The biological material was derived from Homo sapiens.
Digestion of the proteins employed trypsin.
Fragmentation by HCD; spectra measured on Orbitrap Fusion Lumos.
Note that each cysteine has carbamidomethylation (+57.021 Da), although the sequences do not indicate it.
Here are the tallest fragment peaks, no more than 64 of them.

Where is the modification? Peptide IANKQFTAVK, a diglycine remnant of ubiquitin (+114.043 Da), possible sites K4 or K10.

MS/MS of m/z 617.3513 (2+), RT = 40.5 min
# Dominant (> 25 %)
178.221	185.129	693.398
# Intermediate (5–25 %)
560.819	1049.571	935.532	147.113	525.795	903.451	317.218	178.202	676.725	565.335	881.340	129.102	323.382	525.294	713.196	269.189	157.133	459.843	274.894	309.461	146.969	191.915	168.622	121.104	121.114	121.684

The site of modification is K4; the peptide is IANK[+114.0429]QFTAVK. The evidence from y1 at 147.113, y3 at 317.218 and y6 at 693.398 fits K4 and not K10.

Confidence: 0.99
Marked peaks:
mz,ion
129.102,y1-H2O
147.113,y1
157.133,a2
185.129,b2
317.218,y3
525.294,y8++
560.819,y9++
565.335,y5
693.398,y6
935.532,y7
1049.571,y8